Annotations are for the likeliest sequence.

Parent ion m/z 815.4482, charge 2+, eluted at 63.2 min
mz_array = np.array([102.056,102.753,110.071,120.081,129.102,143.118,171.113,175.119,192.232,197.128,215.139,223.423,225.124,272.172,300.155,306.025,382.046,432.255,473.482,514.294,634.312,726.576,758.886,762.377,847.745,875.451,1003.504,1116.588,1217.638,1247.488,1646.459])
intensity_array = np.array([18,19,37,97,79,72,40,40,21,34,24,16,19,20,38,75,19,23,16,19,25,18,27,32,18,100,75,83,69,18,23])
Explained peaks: immonium E (102.056), a(2)+ (143.118), b(2)+ (171.113), y(1)+ (175.119), LT-H2O internal (197.128), LT internal (215.139), b(3)+ (300.155), y(4)+ (432.255), b(5)+ (514.294), y(6)+ (634.312), y(7)+ (762.377), y(8)+ (875.451), y(9)+ (1003.504), y(10)+ (1116.588), y(11)+ (1217.638)
Match: GIELTLQIQSDTGVR (0.99)
Precursor mass error: +5.2 ppm
Share of listed intensity explained: 57%
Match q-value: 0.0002
Order not shown by the fragments: G1-I2, S10-D11, T12-V14

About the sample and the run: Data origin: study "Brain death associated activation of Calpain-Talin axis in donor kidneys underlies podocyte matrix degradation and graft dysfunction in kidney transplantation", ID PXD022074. Taxonomy: Homo sapiens. Experimental condition: run type: fraction series; material: kidney cortex biopsy, pooled; fraction: gel slice 13. The enzyme used for digestion was trypsin. Spectra were acquired on Q Exactive HF.